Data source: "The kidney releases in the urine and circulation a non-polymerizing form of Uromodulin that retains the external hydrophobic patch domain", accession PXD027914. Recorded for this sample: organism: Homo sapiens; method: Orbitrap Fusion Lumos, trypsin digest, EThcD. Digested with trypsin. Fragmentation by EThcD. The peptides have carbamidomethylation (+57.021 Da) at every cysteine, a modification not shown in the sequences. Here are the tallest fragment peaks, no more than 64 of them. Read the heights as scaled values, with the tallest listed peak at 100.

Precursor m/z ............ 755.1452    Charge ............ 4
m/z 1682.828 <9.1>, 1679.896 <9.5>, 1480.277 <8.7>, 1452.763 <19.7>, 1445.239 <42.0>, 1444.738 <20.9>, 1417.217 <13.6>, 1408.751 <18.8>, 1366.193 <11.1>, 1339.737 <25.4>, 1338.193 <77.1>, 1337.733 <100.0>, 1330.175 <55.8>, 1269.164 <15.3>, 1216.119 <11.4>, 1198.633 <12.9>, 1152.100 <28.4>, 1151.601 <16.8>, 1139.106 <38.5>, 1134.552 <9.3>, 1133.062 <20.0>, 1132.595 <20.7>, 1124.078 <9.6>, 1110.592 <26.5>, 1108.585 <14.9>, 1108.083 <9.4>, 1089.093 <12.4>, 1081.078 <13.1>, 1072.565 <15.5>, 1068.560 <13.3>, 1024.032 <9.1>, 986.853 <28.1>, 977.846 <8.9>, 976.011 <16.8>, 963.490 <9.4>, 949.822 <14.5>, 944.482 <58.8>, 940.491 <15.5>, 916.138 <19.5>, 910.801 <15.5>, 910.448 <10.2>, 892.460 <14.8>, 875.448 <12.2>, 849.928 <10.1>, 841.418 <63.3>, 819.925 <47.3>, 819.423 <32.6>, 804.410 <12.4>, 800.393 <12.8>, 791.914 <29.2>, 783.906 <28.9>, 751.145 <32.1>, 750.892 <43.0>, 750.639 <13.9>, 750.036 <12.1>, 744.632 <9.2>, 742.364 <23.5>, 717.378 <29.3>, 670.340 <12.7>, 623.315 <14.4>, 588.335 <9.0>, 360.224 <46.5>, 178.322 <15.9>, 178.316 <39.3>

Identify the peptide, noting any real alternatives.
IGTAEVESALVLHDQVAEAAVVGYPHDVK
Confidence: high

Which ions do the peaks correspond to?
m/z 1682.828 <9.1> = z16+H, 1679.896 <9.5> = c16, 1480.277 <8.7> = n/a, 1452.763 <19.7> = c14, 1445.239 <42.0> = c28^2 isotope, 1444.738 <20.9> = c28^2, 1417.217 <13.6> = n/a, 1408.751 <18.8> = n/a, 1366.193 <11.1> = n/a, 1339.737 <25.4> = n/a, 1338.193 <77.1> = y25^2, 1337.733 <100.0> = c13, 1330.175 <55.8> = z25^2, 1269.164 <15.3> = c25^2, 1216.119 <11.4> = z23^2, 1198.633 <12.9> = n/a, 1152.100 <28.4> = z22^2 isotope, 1151.601 <16.8> = z22^2, 1139.106 <38.5> = c23^2, 1134.552 <9.3> = n/a, 1133.062 <20.0> = n/a, 1132.595 <20.7> = n/a, 1124.078 <9.6> = n/a, 1110.592 <26.5> = c22^2, 1108.585 <14.9> = z21^2 isotope, 1108.083 <9.4> = z21^2, 1089.093 <12.4> = n/a, 1081.078 <13.1> = n/a, 1072.565 <15.5> = z20^2, 1068.560 <13.3> = z10, 1024.032 <9.1> = y19^2, 986.853 <28.1> = n/a, 977.846 <8.9> = n/a, 976.011 <16.8> = c19^2, 963.490 <9.4> = c28^3, 949.822 <14.5> = y27^3, 944.482 <58.8> = z27^3, 940.491 <15.5> = c18^2, 916.138 <19.5> = y26^3, 910.801 <15.5> = z26^3, 910.448 <10.2> = n/a, 892.460 <14.8> = y25^3, 875.448 <12.2> = c9, 849.928 <10.1> = n/a, 841.418 <63.3> = z16^2, 819.925 <47.3> = n/a, 819.423 <32.6> = n/a, 804.410 <12.4> = c8, 800.393 <12.8> = z7+H, 791.914 <29.2> = y15^2, 783.906 <28.9> = z15^2, 751.145 <32.1> = parent-NH3^4 isotope, 750.892 <43.0> = parent-NH3^4, 750.639 <13.9> = parent-H2O^4, 750.036 <12.1> = n/a, 744.632 <9.2> = n/a, 742.364 <23.5> = z6, 717.378 <29.3> = c7, 670.340 <12.7> = z13^2, 623.315 <14.4> = n/a, 588.335 <9.0> = c6, 360.224 <46.5> = c4, 178.322 <15.9> = n/a, 178.316 <39.3> = n/a

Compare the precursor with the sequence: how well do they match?
m/z (calc) = 755.1449; error = +0.4 ppm.

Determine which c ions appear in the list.
c4, c6, c7, c8, c9, c13, c14, c16, c18, c19, c22, c23, c25 and c28.

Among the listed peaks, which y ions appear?
y15, y19, y25, y26 and y27.